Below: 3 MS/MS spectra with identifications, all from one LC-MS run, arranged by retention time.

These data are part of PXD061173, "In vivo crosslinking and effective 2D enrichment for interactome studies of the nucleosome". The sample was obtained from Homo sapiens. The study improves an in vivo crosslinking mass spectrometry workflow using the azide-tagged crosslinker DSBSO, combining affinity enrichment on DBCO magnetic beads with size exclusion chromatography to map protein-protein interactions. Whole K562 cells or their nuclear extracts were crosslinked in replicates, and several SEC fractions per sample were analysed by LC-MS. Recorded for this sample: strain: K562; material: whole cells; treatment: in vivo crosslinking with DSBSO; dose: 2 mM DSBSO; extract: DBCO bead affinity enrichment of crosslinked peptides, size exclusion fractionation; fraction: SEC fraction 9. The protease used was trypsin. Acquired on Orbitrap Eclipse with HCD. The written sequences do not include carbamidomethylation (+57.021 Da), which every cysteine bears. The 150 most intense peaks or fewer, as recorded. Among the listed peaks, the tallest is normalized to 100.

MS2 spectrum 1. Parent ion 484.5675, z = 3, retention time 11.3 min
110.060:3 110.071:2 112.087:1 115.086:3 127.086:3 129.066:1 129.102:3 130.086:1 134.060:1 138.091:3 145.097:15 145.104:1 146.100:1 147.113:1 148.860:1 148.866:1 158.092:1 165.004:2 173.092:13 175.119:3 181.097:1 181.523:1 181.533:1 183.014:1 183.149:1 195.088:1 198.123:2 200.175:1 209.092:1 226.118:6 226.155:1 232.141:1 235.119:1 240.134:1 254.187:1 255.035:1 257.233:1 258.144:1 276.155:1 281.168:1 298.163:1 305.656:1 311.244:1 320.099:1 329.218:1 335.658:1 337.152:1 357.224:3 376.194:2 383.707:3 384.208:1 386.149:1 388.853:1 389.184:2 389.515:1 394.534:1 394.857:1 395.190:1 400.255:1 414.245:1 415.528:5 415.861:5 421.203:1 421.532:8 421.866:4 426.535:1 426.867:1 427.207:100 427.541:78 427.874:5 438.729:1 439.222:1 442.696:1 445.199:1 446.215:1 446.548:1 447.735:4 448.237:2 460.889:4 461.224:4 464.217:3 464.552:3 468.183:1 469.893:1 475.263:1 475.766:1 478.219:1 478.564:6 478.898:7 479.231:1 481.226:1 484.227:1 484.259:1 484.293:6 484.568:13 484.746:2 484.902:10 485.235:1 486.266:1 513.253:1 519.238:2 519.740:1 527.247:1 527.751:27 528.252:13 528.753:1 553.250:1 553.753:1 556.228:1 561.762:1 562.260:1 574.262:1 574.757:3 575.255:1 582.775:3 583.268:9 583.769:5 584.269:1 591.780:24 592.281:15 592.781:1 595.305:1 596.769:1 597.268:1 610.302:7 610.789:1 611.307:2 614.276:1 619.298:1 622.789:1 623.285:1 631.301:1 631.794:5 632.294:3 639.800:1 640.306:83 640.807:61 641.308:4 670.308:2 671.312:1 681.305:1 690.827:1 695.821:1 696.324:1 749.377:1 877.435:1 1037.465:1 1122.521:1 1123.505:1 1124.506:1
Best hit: ATPQCQRPHGSGR (99%)
Bond coverage: 11 of 12
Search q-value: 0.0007
From protein: Rho GTPase-activating protein 6 (ARHGAP6, O43182)
Protein's organism: Homo sapiens
Assigned peaks:
- H immonium, 110.071
- R-NH3 immonium, 112.087
- a2, 145.097
- a2 iso1, 146.100
- y1-NH3, 158.092
- b2, 173.092
- y1, 175.119
- int. HG, 195.088
- int. PQ-CO, 198.123
- int. PQ, 226.118
- y2, 232.141
- int. PH, 235.119
- y6++, 305.656
- y4, 376.194
- y7++, 383.707
- y7++ iso1, 384.208
- int. PQC, 386.149
- y10+++, 394.857
- y10+++ iso1, 395.190
- y11+++, 427.207
- y11+++ iso1, 427.541
- y11+++ iso2, 427.874
- y8-H2O++, 438.729
- y8-NH3++, 439.222
- int. CQR, 445.199
- y8++, 447.735
- y8++ iso1, 448.237
- y12+++, 460.889
- y12+++ iso1, 461.224
- parent-H2O+++, 478.564
- parent-NH3+++, 478.898
- parent-NH3+++ iso1, 479.231
- parent+++, 484.568
- parent+++ iso1, 484.902
- parent+++ iso2, 485.235
- y5, 513.253
- y9-NH3++, 519.238
- y9-NH3++ iso1, 519.740
- y9++, 527.751
- y9++ iso1, 528.252
- y9++ iso2, 528.753
- y10-H2O++, 582.775
- y10-NH3++, 583.268
- y10-NH3++ iso1, 583.769
- y10-NH3++ iso2, 584.269
- y10++, 591.780
- y10++ iso1, 592.281
- y10++ iso2, 592.781
- y6, 610.302
- b11++, 610.789
- y6 iso1, 611.307
- y11-H2O++, 631.301
- y11-NH3++, 631.794
- y11-NH3++ iso1, 632.294
- y11++, 640.306
- y11++ iso1, 640.807
- y11++ iso2, 641.308
- int. PQCQR, 670.308
- int. PQCQR iso1, 671.312
- y12++, 690.827
- y7-NH3, 749.377
- y8-NH3, 877.435
- y9-NH3, 1037.465

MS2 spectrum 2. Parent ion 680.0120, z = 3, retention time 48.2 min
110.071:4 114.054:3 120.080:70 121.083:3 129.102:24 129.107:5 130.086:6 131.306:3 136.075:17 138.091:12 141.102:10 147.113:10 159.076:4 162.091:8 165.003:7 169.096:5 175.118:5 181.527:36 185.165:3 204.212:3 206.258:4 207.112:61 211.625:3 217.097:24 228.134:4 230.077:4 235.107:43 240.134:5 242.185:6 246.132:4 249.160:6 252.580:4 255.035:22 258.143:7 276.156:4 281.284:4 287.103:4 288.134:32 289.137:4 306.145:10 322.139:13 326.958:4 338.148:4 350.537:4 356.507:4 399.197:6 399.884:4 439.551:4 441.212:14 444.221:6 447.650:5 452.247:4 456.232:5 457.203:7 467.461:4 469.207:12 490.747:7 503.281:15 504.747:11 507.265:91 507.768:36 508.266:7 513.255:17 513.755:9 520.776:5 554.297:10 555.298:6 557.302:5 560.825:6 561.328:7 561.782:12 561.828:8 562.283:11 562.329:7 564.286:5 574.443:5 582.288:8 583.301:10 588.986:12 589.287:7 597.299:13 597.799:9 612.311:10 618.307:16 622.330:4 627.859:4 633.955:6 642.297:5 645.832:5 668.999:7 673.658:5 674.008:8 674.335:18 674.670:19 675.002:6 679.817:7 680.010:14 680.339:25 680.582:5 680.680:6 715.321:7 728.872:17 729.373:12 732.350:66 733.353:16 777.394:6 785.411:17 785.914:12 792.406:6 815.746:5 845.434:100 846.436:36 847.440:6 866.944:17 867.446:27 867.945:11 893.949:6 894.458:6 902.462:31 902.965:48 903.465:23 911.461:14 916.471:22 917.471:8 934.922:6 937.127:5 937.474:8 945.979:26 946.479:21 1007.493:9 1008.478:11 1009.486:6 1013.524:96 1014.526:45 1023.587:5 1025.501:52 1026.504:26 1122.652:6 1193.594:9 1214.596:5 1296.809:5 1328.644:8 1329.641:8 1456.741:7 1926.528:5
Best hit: FSAYIKNSNPALNDNLEK (99%)
Bond coverage: 16 of 17
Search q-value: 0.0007
From protein: Chloride intracellular channel protein 1 (CLIC1, O00299)
Protein's organism: Homo sapiens
Assigned peaks:
- F immonium, 120.080
- F immonium iso1, 121.083
- y1-H2O, 129.102
- y1-NH3, 130.086
- Y immonium, 136.075
- int. PA-CO, 141.102
- y1, 147.113
- int. SA, 159.076
- int. PA, 169.096
- a2, 207.112
- b2-H2O, 217.097
- int. LN, 228.134
- int. ND, 230.077
- b2, 235.107
- int. IK, 242.185
- y2-H2O, 258.143
- y2, 276.156
- b3-H2O, 288.134
- b3-H2O iso1, 289.137
- b3, 306.145
- int. SAY, 322.139
- a4, 441.212
- int. KNSN, 444.221
- b8++, 456.232
- int. LNDN, 457.203
- b4, 469.207
- y4, 503.281
- b9-NH3++, 504.747
- y9++, 507.265
- y9++ iso1, 507.768
- y9++ iso2, 508.266
- b9++, 513.255
- b9++ iso1, 513.755
- a5, 554.297
- a5 iso1, 555.298
- b10++, 561.782
- b10++ iso1, 562.283
- y10++, 564.286
- b5, 582.288
- b11++, 597.299
- b11++ iso1, 597.799
- y5, 618.307
- parent-H2O+++, 674.008
- parent-NH3+++, 674.335
- parent-NH3+++ iso1, 674.670
- parent-NH3+++ iso2, 675.002
- parent+++, 680.010
- parent+++ iso1, 680.339
- parent+++ iso2, 680.680
- y6-NH3, 715.321
- y13++, 728.872
- y13++ iso1, 729.373
- y6, 732.350
- y6 iso1, 733.353
- y14++, 785.411
- y14++ iso1, 785.914
- y7, 845.434
- y7 iso1, 846.436
- y7 iso2, 847.440
- y15++, 866.944
- y15++ iso1, 867.446
- y15++ iso2, 867.945
- y16-NH3++, 893.949
- y16-NH3++ iso1, 894.458
- y16++, 902.462
- y16++ iso1, 902.965
- y16++ iso2, 903.465
- b8, 911.461
- y8, 916.471
- y8 iso1, 917.471
- y17++, 945.979
- y17++ iso1, 946.479
- b9-H2O, 1007.493
- b9-NH3, 1008.478
- b9-NH3 iso1, 1009.486
- y9, 1013.524
- y9 iso1, 1014.526
- b9, 1025.501
- b9 iso1, 1026.504
- b11, 1193.594
- y11, 1214.596
- y12, 1328.644
- y12 iso1, 1329.641
- y13, 1456.741

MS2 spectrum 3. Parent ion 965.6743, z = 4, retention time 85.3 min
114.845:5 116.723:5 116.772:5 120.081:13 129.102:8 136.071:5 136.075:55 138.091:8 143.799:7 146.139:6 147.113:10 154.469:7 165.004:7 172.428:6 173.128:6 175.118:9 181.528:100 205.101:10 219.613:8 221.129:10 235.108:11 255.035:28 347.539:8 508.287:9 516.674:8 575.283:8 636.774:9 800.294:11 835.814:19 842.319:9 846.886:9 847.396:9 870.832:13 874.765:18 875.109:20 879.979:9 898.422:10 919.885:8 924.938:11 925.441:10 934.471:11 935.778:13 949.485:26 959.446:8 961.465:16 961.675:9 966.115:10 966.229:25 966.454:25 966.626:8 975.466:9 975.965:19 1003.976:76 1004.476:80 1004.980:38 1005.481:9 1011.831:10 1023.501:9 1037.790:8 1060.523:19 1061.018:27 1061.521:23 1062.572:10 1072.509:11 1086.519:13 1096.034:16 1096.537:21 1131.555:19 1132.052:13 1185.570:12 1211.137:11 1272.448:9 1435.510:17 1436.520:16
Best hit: TFDESDFDDEAYYAALGTRPPINMEELDESYQK (90%)
Bond coverage: 12 of 32
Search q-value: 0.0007
From protein: Lymphokine-activated killer T-cell-originated protein kinase (PBK, Q96KB5)
Protein's organism: Homo sapiens
Assigned peaks:
- F immonium, 120.081
- y1-H2O, 129.102
- Y immonium, 136.075
- y2++, 138.091
- y1, 147.113
- a2, 221.129
- b7, 842.319
- y14++, 846.886
- y15++, 924.938
- y15++ iso1, 925.441
- y16++, 975.466
- y16++ iso1, 975.965
- y17++, 1003.976
- y17++ iso1, 1004.476
- y17++ iso2, 1004.980
- y17++ iso3, 1005.481
- y18++, 1060.523
- y18++ iso1, 1061.018
- y18++ iso2, 1061.521
- y19++, 1096.034
- y19++ iso1, 1096.537
- y20++, 1131.555
- y20++ iso1, 1132.052
- b11, 1272.448
- b12, 1435.510
- b12 iso1, 1436.520